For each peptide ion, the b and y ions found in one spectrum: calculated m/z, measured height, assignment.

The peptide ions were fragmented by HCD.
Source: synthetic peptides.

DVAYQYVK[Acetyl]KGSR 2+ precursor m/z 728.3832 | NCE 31
[
879.5047|100.0 y7
1007.5632|83.0 y8
286.1397|69.0 b3
621.3355|67.0 y10^2
215.1026|58.0 b2
1170.6266|48.0 y9
585.8170|46.0 y9^2
716.4413|44.0 y6
617.3729|41.0 y5
1241.6637|32.0 y10
319.1725|25.0 y3
447.2674|20.0 y4
504.2853|16.0 y8^2
449.2031|13.0 b4
670.8697|13.0 y11^2
740.3250|10.0 b6
440.2560|7.0 y7^2
175.1190|3.0 y1
262.1510|3.0 y2
577.2617|3.0 b5
]

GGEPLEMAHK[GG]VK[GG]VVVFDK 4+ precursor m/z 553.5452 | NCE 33
[
656.6960|100.0 y15^3
879.4720|75.0 y13^2
115.0502|67.0 b2
409.2082|58.0 y3
147.1128|51.0 y1
936.0140|50.0 y14^2
508.2766|48.0 y4
607.3450|40.0 y5
262.1397|39.0 y2
244.0928|33.0 b3
706.4134|32.0 y6
749.4304|31.0 y11^2
814.9507|30.0 y12^2
713.9119|25.0 y10^2
948.5513|22.0 y7
1047.6198|15.0 y8
645.3824|12.0 y9^2
624.3451|11.0 y14^3
1289.7576|11.0 y9
474.7793|10.0 y7^2
]

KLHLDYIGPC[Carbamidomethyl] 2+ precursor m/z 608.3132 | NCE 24
[
333.1227|100.0 y3
276.1013|82.0 y2
883.5036|55.0 b7
940.5251|43.0 b8
519.2925|18.0 b9^2
492.3293|12.0 b4
446.2068|11.0 y4
379.2452|10.0 b3
607.3562|10.0 b5
770.4196|10.0 b6
609.2701|7.0 y5
179.0485|6.0 y1
974.4400|6.0 y8
242.1863|5.0 b2
470.7662|5.0 b8^2
724.2971|4.0 y6
837.3811|4.0 y7
]

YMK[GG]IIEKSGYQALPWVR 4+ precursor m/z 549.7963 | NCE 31
[
557.3195|100.0 y4
279.1634|19.0 y4^2
650.3331|10.0 b4
763.8872|9.0 b12^2
664.3394|8.0 b10^2
728.3687|8.0 b11^2
460.2667|7.0 y3
537.2490|7.0 b3
175.1190|5.0 y1
763.4171|4.0 b5
295.1111|3.0 b2
670.4035|3.0 y5
741.4406|3.0 y6
274.1874|2.0 y2
892.4597|2.0 b6
335.7054|1.0 y5^2
485.9149|1.0 b11^3
582.8077|1.0 b9^2
]

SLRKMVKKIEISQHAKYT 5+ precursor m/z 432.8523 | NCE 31
[
120.0655|100.0 y1
486.3128|49.3 b8^2
485.3195|48.0 b4
482.2609|44.2 y4
607.3761|41.6 b10^2
422.2653|29.9 b7^2
308.6836|28.6 b5^2
362.2390|28.6 b9^3
843.5233|28.6 b7
411.2238|26.0 y3
663.9182|26.0 b11^2
283.1288|24.7 y2
310.1635|24.7 y5^2
715.4283|24.7 b6
707.4341|23.4 b12^2
616.3599|20.8 b5
771.4634|20.8 b13^2
542.8548|19.5 b9^2
405.2532|18.2 b10^3
417.7089|18.2 y7^2
471.9585|18.2 b12^3
474.2509|18.2 y8^2
560.3310|18.2 b14^3
626.7084|18.2 b16^3
357.2245|16.9 b3
619.3198|16.9 y5
324.5443|15.6 b8^3
515.6313|15.6 y13^3
442.9478|14.3 b11^3
201.1234|13.0 b2
482.6086|13.0 y12^3
595.3142|11.7 y10^2
538.7722|10.4 y9^2
584.0101|10.4 b15^3
207.1115|9.1 y5^3
358.2178|7.8 b6^2
514.6447|7.8 b13^3
834.4105|7.8 y7
659.3617|6.5 y11^2
439.9102|5.2 y11^3
839.9929|5.2 b14^2
397.2119|3.9 y10^3
179.1159|2.6 b3^2
]

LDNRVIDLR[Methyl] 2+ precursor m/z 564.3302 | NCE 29
[
302.2187|100.0 y2
826.4418|71.0 b7
450.2747|54.0 y7^2
598.3307|17.0 b5
189.1346|5.0 y1
499.2623|2.0 b4
629.3981|2.0 y5
939.5258|2.0 b8
530.3297|1.0 y4
711.4148|1.0 b6
]

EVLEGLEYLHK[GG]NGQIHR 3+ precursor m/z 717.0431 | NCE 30
[
839.9423|100.0 y13^2
961.0056|66.0 y15^2
904.4636|64.0 y14^2
229.1183|31.0 b2
754.8895|28.0 y11^2
690.3682|21.0 y10^2
552.2945|20.0 y8^2
1103.5817|19.0 y8
811.4315|16.0 y12^2
966.5228|16.0 y7
724.3849|15.0 y6
175.1190|13.0 y1
608.8365|10.0 y9^2
312.1779|9.0 y2
610.3420|8.0 y5
342.2024|6.0 b3
641.3505|5.0 b6
425.2619|4.0 y3
1216.6658|4.0 y9
713.3723|3.0 b11^2
471.2449|2.0 b4
1379.7291|2.0 y10
483.7650|1.0 y7^2
1010.5398|1.0 y16^2
]

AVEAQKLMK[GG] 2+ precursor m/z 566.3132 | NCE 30
[
961.5135|100.0 y7
171.1128|94.0 b2
832.4709|89.0 y6
261.1557|78.0 y1
761.4338|41.0 y5
633.3752|39.0 y4
392.1962|38.0 y2
300.1554|30.0 b3
740.4301|22.0 b7
871.4706|20.0 b8
505.2803|19.0 y3
371.1925|10.0 b4
481.2604|10.0 y7^2
416.7391|9.0 y6^2
530.7946|7.0 y8^2
314.1767|6.0 b6^2
499.2511|6.0 b5
381.2206|4.0 y5^2
627.3461|4.0 b6
]

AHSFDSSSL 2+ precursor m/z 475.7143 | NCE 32
[
132.1019|100.0 y1
209.1033|68.0 b2
219.1339|53.0 y2
558.2307|29.0 b5
296.1353|26.0 b3
110.0706|16.0 imm(H)
645.2627|14.0 b6
732.2947|7.0 b7
443.2037|5.0 b4
279.6190|4.0 b5^2
323.1350|2.0 b6^2
]

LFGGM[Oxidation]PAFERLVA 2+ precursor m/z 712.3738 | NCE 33
[
902.5094|100.0 y8
1163.5878|16.0 y11
261.1598|13.0 b2
734.4196|10.0 y6
451.7584|8.0 y8^2
587.3511|7.0 y5
458.3085|6.0 y4
522.2381|6.0 b5
805.4567|6.0 y7
561.7737|5.0 b10^2
318.1812|4.0 b3
1049.5448|3.0 y9
1106.5663|3.0 y10
189.1234|2.0 y2
525.2761|2.0 y9^2
618.3157|2.0 b11^2
1310.6561|2.0 y12
1122.5400|1.0 b10
]

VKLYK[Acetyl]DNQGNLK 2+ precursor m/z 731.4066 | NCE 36
[
1121.5586|100.0 y9
958.4952|82.0 y8
788.3897|78.0 y7
1234.6426|78.0 y10
228.1707|72.0 b2
673.3628|66.0 y6
431.2613|55.0 y4
341.2547|52.0 b3
147.1128|36.0 y1
681.8724|32.0 y11^2
260.1969|23.0 y2
374.2398|18.0 y3
559.3198|17.0 y5
1202.6165|12.0 b10
561.2829|9.0 y9^2
479.7513|8.0 y8^2
504.3181|7.0 b4
1088.5735|7.0 b9
903.4935|5.0 b7
617.8250|2.0 y10^2
1031.5520|2.0 b8
1362.7375|2.0 y11
]

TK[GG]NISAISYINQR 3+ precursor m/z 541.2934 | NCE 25
[
780.3999|100.0 y6
729.3890|81.0 b6
530.3045|54.0 y4
693.3679|46.0 y5
417.2205|31.0 y3
842.4730|16.0 b7
465.2562|10.0 b8^2
390.7036|9.0 y6^2
893.4839|9.0 y7
929.5051|8.0 b8
658.3519|7.0 b5
347.1876|6.0 y5^2
571.3198|6.0 b4
365.1981|5.0 b6^2
447.2456|5.0 y7^2
1092.5684|5.0 b9
421.7402|4.0 b7^2
964.5211|4.0 y8
265.6559|3.0 y4^2
303.1775|3.0 y2
175.1190|2.0 y1
329.6796|2.0 b5^2
344.1928|2.0 b2
458.2358|1.0 b3
]

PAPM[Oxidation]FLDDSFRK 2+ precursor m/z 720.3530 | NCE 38
[
1027.5208|100.0 y8
767.3682|58.0 y6
880.4523|58.0 y7
537.3143|55.0 y4
652.3413|51.0 y5
636.3081|41.0 y10^2
169.0972|26.0 b2
1174.5562|14.0 y9
587.7817|11.0 y9^2
147.1128|7.0 y1
514.2640|6.0 y8^2
450.2823|5.0 y3
1271.6089|5.0 y10
266.1499|4.0 b3
303.2139|4.0 y2
413.1853|3.0 b4
440.7298|2.0 y7^2
560.2537|2.0 b5
671.8267|2.0 y11^2
]

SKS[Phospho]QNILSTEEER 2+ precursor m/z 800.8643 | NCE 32
[
863.4105|100.0 y7
1218.5961|88.0 y10
216.1343|70.0 b2
750.3264|63.0 y6
1090.5375|48.0 y9
175.1190|32.0 y1
976.4946|30.0 y8
304.1616|18.0 y2
663.2944|16.0 y5
433.2041|9.0 y3
]